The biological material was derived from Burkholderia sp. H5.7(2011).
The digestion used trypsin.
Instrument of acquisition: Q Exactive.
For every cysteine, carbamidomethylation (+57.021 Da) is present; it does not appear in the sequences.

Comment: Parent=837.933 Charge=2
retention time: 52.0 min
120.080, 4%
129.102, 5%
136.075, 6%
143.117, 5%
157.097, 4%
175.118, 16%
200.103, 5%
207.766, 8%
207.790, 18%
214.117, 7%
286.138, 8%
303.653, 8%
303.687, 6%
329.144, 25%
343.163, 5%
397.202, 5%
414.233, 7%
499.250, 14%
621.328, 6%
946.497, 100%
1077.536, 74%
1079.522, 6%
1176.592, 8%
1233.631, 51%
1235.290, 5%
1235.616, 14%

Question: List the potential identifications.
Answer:
#1 GGVDLGVMPVEAFVER (99%)

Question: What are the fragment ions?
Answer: 175.118 [y1], 621.328 [y5], 946.497 [y8], 1077.536 [y9], 1176.592 [y10], 1233.631 [y11], 214.117 [b3], 329.144 [b4], 499.250 [b6], 129.102 [GV-CO internal], 157.097 [GV internal], 286.138 [DLG internal], 120.080 [imm. F]